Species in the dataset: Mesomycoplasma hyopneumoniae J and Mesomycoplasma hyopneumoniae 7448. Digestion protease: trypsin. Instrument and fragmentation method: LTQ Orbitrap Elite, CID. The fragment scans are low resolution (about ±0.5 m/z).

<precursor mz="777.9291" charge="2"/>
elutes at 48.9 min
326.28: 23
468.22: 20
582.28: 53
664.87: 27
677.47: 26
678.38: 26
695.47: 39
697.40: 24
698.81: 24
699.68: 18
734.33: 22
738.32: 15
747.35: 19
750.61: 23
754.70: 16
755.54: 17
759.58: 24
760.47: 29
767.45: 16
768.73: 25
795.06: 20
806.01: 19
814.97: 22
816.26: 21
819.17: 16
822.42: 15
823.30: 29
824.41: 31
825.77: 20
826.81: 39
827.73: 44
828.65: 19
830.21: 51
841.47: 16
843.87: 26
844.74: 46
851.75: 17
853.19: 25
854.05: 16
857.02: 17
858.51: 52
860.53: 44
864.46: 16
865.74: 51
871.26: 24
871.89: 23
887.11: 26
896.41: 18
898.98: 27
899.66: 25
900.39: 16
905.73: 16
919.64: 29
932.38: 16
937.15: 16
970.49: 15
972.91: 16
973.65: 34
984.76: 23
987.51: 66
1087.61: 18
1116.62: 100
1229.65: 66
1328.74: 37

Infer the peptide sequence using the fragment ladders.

The precursor's neutral mass is 1553.844 Da, given m/z 777.9291 and charge 2+.

The y ions, taken from the C-terminus, build up from water plus a proton (19.018):
y? 468.22: +449.20 = residues not identified by this step
y? 582.28: +114.06 = N
y? 695.47: +113.19 = L/I
y? 858.51: +163.04 = Y
y? 987.51: +129.00 = E
y? 1116.62: +129.11 = E
y? 1229.65: +113.03 = L/I
y? 1328.74: +99.09 = V
From the final y ion to the whole peptide (MH+): 226.11 = a mass that would fit E + P, or L/I + L/I

b series, reading in from the N-terminus, initial value a proton (1.007):
b? 326.28: +325.27 = residues not identified by this step
b? 697.40: +371.12 = residues not identified by this step
b? 860.53: +163.13 = Y
b? 973.65: +113.12 = L/I
b? 1087.61: +113.96 = N
The whole peptide (MH+ - H2O) lies 449.23 above the last b ion, matching residues not identified by this step

Combined: [226.11 Da]VLEEYLN[449.20 Da]. These steps give only the mass of each gap. L stands for leucine or isoleucine, which have the same mass.

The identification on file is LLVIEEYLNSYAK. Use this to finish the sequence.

226.11 Da is LL, whose residues add up to 226.168.
449.20 Da is SYAK, whose residues add up to 449.227.
Whole peptide: calculated 1553.834 Da, measured 1553.844.

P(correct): 0.99
Ions assigned: 326.28 = b3; 468.22 = y4; 582.28 = y5; 664.87 = y11^2; 677.47 = y6-H2O; 678.38 = y6-NH3; 695.47 = y6; 697.40 = b6; 841.47 = y7-NH3; 858.51 = y7; 860.53 = b7; 970.49 = y8-NH3; 973.65 = b8; 987.51 = y8; 1087.61 = b9; 1116.62 = y9; 1229.65 = y10; 1328.74 = y11